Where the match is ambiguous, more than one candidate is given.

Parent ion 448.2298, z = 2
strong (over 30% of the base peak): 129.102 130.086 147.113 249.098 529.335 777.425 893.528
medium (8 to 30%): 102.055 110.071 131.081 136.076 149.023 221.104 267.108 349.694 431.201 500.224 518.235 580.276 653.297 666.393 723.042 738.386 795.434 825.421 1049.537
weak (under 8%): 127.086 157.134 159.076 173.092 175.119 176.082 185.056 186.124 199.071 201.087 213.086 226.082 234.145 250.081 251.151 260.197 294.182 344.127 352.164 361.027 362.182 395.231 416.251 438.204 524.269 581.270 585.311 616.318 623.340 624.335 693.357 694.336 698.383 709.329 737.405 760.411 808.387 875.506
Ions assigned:
102.06 → E immonium
129.10 → y1-H2O
130.09 → y1-NH3
131.08 → a2
147.11 → y1
159.08 → b2
294.18 → y2
395.23 → y3
524.27 → y4
623.34 → y5
Rank 1: ASNVETFK, 90%
Precursor mass error: +0.4 ppm
Intensity explained: 19%
Bonds covered: 6 of 7
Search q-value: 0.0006
Precursor neutral mass: 894.445 Da
Order not fixed by the main ion series: A1-S2

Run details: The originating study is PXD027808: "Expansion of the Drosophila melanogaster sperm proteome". Taxonomy: Drosophila melanogaster. Sample conditions: strain: w1118; material: sperm from seminal vesicles; time: 7 days old; medium: cornmeal medium. Digest: trypsin. Spectra from Q Exactive.